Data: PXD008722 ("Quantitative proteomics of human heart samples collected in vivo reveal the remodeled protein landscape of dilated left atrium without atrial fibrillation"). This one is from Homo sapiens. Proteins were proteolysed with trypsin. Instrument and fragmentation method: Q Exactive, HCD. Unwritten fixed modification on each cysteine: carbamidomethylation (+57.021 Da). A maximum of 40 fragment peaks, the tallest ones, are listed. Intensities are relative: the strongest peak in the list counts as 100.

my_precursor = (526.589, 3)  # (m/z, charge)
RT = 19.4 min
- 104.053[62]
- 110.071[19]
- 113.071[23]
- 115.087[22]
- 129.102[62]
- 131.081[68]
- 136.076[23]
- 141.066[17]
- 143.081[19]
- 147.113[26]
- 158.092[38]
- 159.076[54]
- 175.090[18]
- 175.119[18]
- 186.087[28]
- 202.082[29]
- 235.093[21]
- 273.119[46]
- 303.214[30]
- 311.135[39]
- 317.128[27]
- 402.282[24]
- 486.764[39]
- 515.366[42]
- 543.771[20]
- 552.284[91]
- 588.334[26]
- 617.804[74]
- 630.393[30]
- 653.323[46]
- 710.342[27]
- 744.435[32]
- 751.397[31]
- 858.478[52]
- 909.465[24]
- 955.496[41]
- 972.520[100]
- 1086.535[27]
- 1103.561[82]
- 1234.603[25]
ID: ASNAMMNNNDLVRK, 0.99
Theoretical neutral mass: 1576.7450 Da
Matched intensity: 81%
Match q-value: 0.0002
Organism: Homo sapiens
Observed mass: 1576.745 Da
Order taken from the database: A1-S2
Fragment assignments: immonium M at 104.053, y1-H2O at 129.102, a2 at 131.081, b2-H2O at 141.066, y1 at 147.113, int NA-CO at 158.092, b2 at 159.076, int NA at 186.087, int SN at 202.082, b3 at 273.119, y2 at 303.214, int NAM at 317.128, y3 at 402.282, y8++ at 486.764, y4 at 515.366, y9-NH3++ at 543.771, y9++ at 552.284, y10++ at 617.804, y5 at 630.393, y11++ at 653.323, y12++ at 710.342, y6 at 744.435, y7 at 858.478, y8-NH3 at 955.496, y8 at 972.520, y9-NH3 at 1086.535, y9 at 1103.561, y10 at 1234.603